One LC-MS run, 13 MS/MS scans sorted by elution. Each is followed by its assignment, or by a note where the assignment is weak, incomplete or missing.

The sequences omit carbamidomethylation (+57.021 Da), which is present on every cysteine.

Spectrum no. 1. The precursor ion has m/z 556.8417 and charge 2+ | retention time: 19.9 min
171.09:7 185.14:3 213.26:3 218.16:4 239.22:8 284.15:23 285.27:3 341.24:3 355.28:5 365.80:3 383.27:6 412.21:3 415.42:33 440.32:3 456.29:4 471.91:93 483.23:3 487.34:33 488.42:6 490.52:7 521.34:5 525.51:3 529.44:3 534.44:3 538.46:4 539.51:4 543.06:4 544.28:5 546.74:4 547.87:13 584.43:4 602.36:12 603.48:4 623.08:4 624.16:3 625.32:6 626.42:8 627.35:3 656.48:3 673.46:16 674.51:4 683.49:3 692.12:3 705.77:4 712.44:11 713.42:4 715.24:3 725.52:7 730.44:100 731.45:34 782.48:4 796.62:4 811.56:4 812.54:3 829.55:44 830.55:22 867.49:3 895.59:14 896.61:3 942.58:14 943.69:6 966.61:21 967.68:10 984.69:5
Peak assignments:
  218.16 y2 +AK
  487.34 y4 +RI
  602.36 y5 +D
  673.46 y6 +A
  730.44 y7 +G
  829.55 y8 +V
  415.42 y8++
  942.58 y9 +I
  471.91 y9++
  521.34 y10++ +V
  171.09 b2 +AV
  284.15 b3 +I
  383.27 b4 +V
  440.32 b5 +G
  626.42 b7 +AD
  782.48 b8 +R
  895.59 b9 +I
  966.61 b10 +A
  584.43 y5-H2O
  656.48 y6-NH3
  712.44 y7-H2O
  811.56 y8-H2O
  355.28 a4
  547.87 precursor-H2O++
  488.42 y4 13C
  603.48 y5 13C
  627.35 b7 13C
  674.51 y6 13C
  731.45 y7 13C
  830.55 y8 13C
  896.61 b9 13C
  943.69 y9 13C
  967.68 b10 13C
Proposed sequence: AVIVGADRIAK
Confidence: 0.99
Molecular formula: C49H89N15O14 | Calculated mass: 1111.6713 Da | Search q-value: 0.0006 | Source protein: Methylthioribose-1-phosphate isomerase (mtnA, O31662)

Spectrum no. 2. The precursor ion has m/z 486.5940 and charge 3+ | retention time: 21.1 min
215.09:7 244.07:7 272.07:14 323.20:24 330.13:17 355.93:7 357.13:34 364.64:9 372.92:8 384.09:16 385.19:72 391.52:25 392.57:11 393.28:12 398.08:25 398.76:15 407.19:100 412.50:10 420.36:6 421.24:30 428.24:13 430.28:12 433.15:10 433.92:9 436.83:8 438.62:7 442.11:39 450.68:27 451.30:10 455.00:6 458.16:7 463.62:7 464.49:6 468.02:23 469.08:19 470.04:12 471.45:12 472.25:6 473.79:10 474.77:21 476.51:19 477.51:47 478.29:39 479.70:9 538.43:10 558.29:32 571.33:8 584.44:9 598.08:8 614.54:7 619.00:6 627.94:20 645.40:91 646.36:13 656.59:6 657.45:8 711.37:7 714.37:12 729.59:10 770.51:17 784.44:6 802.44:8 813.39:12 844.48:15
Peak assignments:
  430.28 y4
  558.29 y6 +GA
  645.40 y7 +S
  323.20 y7++
  372.92 y8++ +V
  657.45 b6
  714.37 b7 +G
  813.39 b8 +V
  407.19 b8++
  450.68 b9++ +S
  479.70 b10++ +G
  571.33 b12++ +AI
  627.94 b13++ +I
  656.59 b14++ +G
  784.44 y9-NH3
  646.36 y7 13C
Proposed sequence: ARNEADGVSGAIIGK
Confidence: 0.99
Molecular formula: C60H104N20O22 | Calculated mass: 1456.7634 Da | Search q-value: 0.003 | Source protein: 1-(5-phosphoribosyl)-5-[(5-phosphoribosylamino)methylideneamino] imidazole-4-carboxamide isomerase (hisA, O35006)

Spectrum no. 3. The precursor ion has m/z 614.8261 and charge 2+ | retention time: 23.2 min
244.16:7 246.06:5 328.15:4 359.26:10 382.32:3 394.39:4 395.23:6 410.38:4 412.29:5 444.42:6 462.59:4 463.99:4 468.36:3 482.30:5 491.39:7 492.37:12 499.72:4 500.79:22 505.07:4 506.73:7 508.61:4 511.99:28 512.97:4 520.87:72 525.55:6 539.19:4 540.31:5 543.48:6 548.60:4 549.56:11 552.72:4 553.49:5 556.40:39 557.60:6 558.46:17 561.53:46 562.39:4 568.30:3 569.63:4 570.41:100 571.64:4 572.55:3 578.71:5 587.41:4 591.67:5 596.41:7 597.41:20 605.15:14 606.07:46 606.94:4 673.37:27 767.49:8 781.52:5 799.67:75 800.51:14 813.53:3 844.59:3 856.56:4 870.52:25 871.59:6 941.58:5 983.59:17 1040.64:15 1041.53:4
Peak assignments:
  556.40 y6
  813.53 y8 +RT
  870.52 y9 +G
  983.59 y10 +I
  492.37 y10++
  246.06 b2 +NM
  359.26 b3 +I
  673.37 b6 +GRT
  941.58 b9 +PGN
  1040.64 b10 +V
  520.87 b10++
  570.41 b11++ +V
  511.99 b10-H2O++
  561.53 b11-H2O++
  606.07 precursor-H2O++
  871.59 y9 13C
  1041.53 b10 13C
Proposed sequence: NMIGRTPGNVVA
Confidence: 0.99
Molecular formula: C51H89N17O16S | Calculated mass: 1227.6394 Da | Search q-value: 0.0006 | Source protein: Cell shape-determining protein MreB (mreB, Q01465)

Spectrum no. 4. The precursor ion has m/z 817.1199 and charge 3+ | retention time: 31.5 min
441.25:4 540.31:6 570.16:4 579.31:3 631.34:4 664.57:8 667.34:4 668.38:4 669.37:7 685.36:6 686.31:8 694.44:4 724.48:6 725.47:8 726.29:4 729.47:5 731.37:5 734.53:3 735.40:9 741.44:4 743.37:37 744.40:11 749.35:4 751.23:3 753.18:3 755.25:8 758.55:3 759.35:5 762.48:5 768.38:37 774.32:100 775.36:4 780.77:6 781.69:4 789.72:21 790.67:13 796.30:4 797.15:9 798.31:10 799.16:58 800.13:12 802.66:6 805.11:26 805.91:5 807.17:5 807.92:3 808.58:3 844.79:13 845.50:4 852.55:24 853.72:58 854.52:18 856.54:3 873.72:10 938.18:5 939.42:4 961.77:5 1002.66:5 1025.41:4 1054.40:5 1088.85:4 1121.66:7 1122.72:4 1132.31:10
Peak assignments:
  852.55 y7
  1121.66 y10 +PGD
  797.15 y14++
  853.72 y15++ +L
  743.37 b6
  856.54 b7 +L
  741.44 b13++
  799.16 b14++ +D
  735.40 b19+++
  768.38 b20+++ +V
  744.40 b6 13C
  1122.72 y10 13C
Proposed sequence: EQLRTDLPAFRPGDTLRVHVK at M+1
Confidence: 0.90
Molecular formula: C108H178N34O31 | Calculated mass: 2447.3397 Da | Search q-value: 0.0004 | Source protein: Large ribosomal subunit protein bL19 (rplS, O31742)

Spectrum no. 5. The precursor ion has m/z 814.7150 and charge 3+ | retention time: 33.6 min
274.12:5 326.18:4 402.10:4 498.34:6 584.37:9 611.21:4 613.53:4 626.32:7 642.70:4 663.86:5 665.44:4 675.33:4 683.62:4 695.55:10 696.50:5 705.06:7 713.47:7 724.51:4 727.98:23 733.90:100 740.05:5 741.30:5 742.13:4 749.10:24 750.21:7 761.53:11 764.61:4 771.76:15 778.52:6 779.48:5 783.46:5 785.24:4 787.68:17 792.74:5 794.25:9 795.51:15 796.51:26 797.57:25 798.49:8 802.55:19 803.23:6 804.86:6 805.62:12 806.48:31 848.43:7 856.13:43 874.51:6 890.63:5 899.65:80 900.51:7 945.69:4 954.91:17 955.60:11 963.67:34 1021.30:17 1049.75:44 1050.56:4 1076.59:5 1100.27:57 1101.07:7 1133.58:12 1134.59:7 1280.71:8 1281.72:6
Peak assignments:
  848.43 y7
  613.53 y10++ +YVD
  663.86 y11++ +T
  749.10 y13++ +GI
  806.48 y14++ +N(deam)
  856.13 y15++ +V
  899.65 y16++ +S
  1021.30 y18++ +DQ
  1049.75 y19++ +G
  1100.27 y20++ +T
  733.90 y20+++
  771.76 y21+++ +I
  326.18 b3-H2O
  626.32 b6-H2O
  954.91 y17-NH3++ or y17-H2O++
  963.67 y17++ or y8
Proposed sequence: EITGDQSVN(deam)GITYVDRETGEEK at M+1
Confidence: 0.90
Molecular formula: C101H161N27O43 | Calculated mass: 2440.1242 Da | Source protein: NADH dehydrogenase (ahpF, P42974)

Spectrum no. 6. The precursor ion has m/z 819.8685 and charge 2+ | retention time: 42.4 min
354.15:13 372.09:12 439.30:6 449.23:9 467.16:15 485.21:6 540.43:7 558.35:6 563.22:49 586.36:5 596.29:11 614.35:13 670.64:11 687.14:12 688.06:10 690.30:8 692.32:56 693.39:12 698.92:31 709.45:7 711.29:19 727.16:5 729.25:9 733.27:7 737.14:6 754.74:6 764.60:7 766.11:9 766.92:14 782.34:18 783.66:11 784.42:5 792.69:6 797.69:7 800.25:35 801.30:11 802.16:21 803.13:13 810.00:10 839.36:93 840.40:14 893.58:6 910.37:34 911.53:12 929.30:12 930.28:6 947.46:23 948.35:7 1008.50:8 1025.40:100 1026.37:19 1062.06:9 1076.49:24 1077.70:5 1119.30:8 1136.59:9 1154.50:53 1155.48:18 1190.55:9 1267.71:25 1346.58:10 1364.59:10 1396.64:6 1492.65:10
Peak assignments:
  910.37 y8
  1025.40 y9 +D
  1154.50 y10 +E
  1267.71 y11 +L
  1396.64 y12 +E
  698.92 y12++
  372.09 b3 +EIE
  485.21 b4 +L
  614.35 b5 +E
  729.25 b6 +D
  1364.59 b11
  1492.65 b13 +GA
  1008.50 y9-NH3
  354.15 b3-H2O
  467.16 b4-H2O
  596.29 b5-H2O
  711.29 b6-H2O
  1346.58 b11-H2O
  586.36 a5
  911.53 y8 13C
  1026.37 y9 13C
  1155.48 y10 13C
Proposed sequence: EIELEDPFEN(deam)M(ox)GAK
Confidence: 0.85
Lower-ranked matches: something unlisted (prob. 0.15)
Molecular formula: C70H107N15O28S | Calculated mass: 1637.7131 Da | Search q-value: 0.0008 | Source protein: GroEL (groEL, R9S3S1)

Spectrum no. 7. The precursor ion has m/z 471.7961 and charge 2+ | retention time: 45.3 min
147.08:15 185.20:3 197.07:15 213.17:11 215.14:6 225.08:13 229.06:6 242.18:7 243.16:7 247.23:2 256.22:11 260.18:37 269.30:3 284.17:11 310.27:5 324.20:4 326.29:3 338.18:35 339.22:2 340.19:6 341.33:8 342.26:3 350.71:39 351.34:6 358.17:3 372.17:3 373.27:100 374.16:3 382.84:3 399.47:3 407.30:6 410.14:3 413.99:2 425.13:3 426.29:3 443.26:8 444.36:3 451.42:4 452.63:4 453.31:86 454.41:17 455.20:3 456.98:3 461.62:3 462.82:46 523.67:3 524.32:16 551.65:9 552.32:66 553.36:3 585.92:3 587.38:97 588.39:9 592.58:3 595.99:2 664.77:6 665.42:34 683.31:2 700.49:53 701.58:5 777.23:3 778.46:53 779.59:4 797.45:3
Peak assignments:
  147.08 y1 +K
  260.18 y2 +I
  373.27 y3 +I
  587.38 y5 +DV
  700.49 y6 +L
  350.71 y6++
  683.31 b6
  242.18 y2-H2O
  225.08 b2-H2O
  338.18 b3-H2O
  453.31 b4-H2O
  552.32 b5-H2O
  665.42 b6-H2O
  778.46 b7-H2O
  215.14 a2
  443.26 a4
  462.82 precursor-H2O++
  374.16 y3 13C
  454.41 b4-H2O 13C
  553.36 b5-H2O 13C
  588.39 y5 13C
  701.58 y6 13C
  779.59 b7-H2O 13C
Proposed sequence: EILDVIIK
Confidence: 0.99
Molecular formula: C44H79N9O13 | Calculated mass: 941.5797 Da | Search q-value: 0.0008 | Source protein: Nucleoid-associated protein YaaK (yaaK, P24281)

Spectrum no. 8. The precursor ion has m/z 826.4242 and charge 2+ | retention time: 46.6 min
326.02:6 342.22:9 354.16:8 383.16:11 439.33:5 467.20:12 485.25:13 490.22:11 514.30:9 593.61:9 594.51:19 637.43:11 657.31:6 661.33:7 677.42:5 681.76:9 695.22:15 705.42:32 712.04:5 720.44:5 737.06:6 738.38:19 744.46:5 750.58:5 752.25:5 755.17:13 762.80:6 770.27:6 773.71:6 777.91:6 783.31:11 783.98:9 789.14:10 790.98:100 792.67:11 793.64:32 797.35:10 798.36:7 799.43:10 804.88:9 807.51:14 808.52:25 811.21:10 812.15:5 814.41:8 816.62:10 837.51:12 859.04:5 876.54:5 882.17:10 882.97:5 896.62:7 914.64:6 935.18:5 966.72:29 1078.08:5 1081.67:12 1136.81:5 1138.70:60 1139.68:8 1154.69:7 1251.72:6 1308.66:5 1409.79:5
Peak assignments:
  490.22 y4
  637.43 y5 +F
  738.38 y6 +T
  837.51 y7 +V
  966.72 y8 +E
  1081.67 y9 +D
  1138.70 y10 +G
  1251.72 y11 +L
  1308.66 y12 +G
  1409.79 y13 +T
  705.42 y13++
  514.30 b5
  914.64 b9
  720.44 y6-H2O
  383.16 b4-H2O
  797.35 b8-H2O
  896.62 b9-H2O
  1139.68 y10 13C
Proposed sequence: ELTGLGDEVTFTEIK
Confidence: 0.99
Molecular formula: C73H118N16O27 | Calculated mass: 1650.8352 Da | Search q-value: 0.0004 | Source protein: ATP synthase gamma chain (atpG, P37810)

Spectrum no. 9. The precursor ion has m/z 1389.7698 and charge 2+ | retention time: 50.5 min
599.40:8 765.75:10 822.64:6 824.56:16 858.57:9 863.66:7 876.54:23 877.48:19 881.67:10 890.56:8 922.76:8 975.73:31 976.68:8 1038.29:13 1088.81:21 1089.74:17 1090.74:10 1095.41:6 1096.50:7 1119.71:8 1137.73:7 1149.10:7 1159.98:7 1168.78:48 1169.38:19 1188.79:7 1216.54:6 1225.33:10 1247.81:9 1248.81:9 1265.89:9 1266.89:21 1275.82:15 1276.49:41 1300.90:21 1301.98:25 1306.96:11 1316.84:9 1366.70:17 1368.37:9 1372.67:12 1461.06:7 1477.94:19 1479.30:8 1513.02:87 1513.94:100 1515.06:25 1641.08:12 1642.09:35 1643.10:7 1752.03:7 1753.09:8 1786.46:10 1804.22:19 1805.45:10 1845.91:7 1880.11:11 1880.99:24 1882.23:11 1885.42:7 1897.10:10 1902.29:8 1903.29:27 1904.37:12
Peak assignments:
  876.54 y10
  975.73 y11 +V
  1088.81 y12 +I
  1300.90 y14 +LV
  1513.02 y16 +PD
  1641.08 y17 +K
  1897.10 y19 +QQ
  881.67 b8
  1137.73 b10 +QQ
  1265.89 b11 +K
  1477.94 b13 +PD
  1902.29 b17
  858.57 y10-H2O
  1752.03 y18-NH3
  1880.11 y19-NH3
  863.66 b8-H2O
  1247.81 b11-H2O
  1248.81 b11-NH3
  976.68 y11 13C
  1089.74 y12 13C
  1513.94 y16 13C
  1753.09 y18-NH3 13C
Proposed sequence: LDTLPEVIQQKPDLVIVGGGITSAADK at M+1
Confidence: 0.70
Lower-ranked matches: LDTLPEVIQQ(deam)KPDLVIVGGGITSAADK (prob. 0.10); LDTLPEVIQ(deam)QKPDLVIVGGGITSAADK (prob. 0.05)
Source protein: 3-hexulose-6-phosphate synthase (hxlA, P42405)

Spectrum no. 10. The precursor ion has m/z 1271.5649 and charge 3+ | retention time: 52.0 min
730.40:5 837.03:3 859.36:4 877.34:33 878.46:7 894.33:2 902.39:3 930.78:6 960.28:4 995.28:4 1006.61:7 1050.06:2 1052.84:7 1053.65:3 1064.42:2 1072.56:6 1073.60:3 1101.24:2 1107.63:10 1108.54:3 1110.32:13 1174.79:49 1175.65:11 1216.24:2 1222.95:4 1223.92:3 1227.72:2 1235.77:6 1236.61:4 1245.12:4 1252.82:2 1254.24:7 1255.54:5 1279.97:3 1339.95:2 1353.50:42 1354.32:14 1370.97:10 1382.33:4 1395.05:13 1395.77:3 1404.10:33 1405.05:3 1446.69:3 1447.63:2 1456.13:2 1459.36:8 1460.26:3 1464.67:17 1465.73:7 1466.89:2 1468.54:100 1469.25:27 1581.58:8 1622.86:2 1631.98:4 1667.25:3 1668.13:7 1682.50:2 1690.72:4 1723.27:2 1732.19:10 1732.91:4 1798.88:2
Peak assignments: none
Proposed sequence: unassigned

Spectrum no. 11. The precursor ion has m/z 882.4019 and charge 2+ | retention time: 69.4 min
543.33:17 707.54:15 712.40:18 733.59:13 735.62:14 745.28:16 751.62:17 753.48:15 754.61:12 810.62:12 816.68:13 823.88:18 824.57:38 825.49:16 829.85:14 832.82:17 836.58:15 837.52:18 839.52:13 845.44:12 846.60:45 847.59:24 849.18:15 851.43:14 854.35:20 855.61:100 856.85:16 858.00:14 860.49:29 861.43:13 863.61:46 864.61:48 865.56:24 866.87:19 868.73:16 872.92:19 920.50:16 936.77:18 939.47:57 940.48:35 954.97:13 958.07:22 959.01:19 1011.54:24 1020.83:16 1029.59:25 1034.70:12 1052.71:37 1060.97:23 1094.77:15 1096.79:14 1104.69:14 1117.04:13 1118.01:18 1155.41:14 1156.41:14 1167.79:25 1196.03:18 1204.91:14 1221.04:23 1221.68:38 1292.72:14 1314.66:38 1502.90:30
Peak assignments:
  712.40 y6
  825.49 y7 +L
  940.48 y8 +D
  1011.54 y9 +A
  1221.68 y11 +PL
  1292.72 y12 +A
  543.33 b5
  753.48 b7 +PL
  824.57 b8 +A
  939.47 b9 +D
  1052.71 b10 +L
  1167.79 b11 +D
  1314.66 b12 +F
  1502.90 b14 +GM
  1034.70 b10-H2O
Proposed sequence: LWGDAPLADLDFGMNQ(deam)
Confidence: 0.85
Lower-ranked matches: LWGDAPLADLDFGMN(deam)Q (prob. 0.15)
Molecular formula: C79H114N18O26S | Calculated mass: 1762.7872 Da | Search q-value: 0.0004 | Source protein: Ribosomal silencing factor RsfS (rsfS, P54457)

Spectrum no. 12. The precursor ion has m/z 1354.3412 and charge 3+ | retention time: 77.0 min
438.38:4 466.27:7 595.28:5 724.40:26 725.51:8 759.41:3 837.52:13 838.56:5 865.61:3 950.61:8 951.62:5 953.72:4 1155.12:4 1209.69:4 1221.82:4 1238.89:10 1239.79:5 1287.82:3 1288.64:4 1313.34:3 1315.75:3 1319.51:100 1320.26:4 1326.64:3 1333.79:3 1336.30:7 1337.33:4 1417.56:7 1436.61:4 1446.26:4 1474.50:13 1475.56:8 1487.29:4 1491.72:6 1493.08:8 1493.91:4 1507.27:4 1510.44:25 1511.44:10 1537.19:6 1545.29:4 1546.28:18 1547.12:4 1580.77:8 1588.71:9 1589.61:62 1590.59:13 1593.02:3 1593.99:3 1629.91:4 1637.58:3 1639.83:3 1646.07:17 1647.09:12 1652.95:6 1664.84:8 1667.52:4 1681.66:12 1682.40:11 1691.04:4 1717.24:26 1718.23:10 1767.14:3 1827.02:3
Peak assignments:
  1288.64 y24++
  1510.44 y28++
  1546.28 y29++ +A
  1589.61 y30++ +S
  1646.07 y31++ +I
  1681.66 y32++ +A
  1717.24 y33++ +A
  1767.14 y34++ +V
  1580.77 y30-H2O++
  1209.69 b13-H2O
  1238.89 y23++ or y36-H2O+++
Proposed sequence: ESIAQVAAISAADEEVGSLIAEAMERVGN(deam)DDVITIEESK
Confidence: 0.85
Lower-ranked matches: something unlisted (prob. 0.15)
Molecular formula: C170H282N44O68S | Calculated mass: 4059.9682 Da | Source protein: GroEL (groEL, R9S3Q2)

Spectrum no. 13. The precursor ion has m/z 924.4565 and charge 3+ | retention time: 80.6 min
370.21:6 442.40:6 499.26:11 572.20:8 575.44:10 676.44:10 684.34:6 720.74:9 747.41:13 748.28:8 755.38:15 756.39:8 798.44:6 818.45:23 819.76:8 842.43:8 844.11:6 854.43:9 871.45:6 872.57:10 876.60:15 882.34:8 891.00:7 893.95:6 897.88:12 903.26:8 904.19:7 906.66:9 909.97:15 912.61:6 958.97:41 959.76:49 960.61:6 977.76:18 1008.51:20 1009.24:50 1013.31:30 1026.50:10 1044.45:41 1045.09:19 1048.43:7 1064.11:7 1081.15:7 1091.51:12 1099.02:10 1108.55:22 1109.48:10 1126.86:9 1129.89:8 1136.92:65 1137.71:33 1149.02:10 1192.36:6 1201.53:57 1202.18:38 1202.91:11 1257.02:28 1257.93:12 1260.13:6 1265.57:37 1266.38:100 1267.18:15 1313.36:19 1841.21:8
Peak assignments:
  575.44 y5
  676.44 y6 +T
  747.41 y7 +A
  818.45 y8 +A
  572.20 b5
  798.44 b7 +PE
  1026.50 b9 +DI
  871.45 b15++
  977.76 b17++ +VL
  1013.31 b18++ +A
  1048.43 b19++ +A
  1099.02 b20++ +T
  1313.36 b24++
  442.40 y4-H2O
  1091.51 y20-H2O++
  1149.02 y21-H2O++
  1008.51 b9-H2O
  684.34 b12-H2O++
  1257.02 y23++ or b23++
  748.28 y7 13C
Proposed sequence: EEVVDPEDIDMLQDLVLAATN(deam)EALK
Confidence: 0.85
Lower-ranked matches: something unlisted (prob. 0.15)
Molecular formula: C119H195N27O46S | Calculated mass: 2770.3470 Da | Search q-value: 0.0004 | Source protein: Nucleoid-associated protein YaaK (yaaK, P24281)

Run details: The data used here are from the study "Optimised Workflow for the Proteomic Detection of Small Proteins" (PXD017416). The sample material stems from Bacillus subtilis subsp. subtilis str. 168. Conditions of this sample: strain: 168 trp+; material: cells (intracellular proteins); extract: Lys-C digest; method: LTQ Orbitrap Elite, CID. Ions fragmented via CID. Low-resolution MS/MS; allow 0.5 m/z on fragment masses.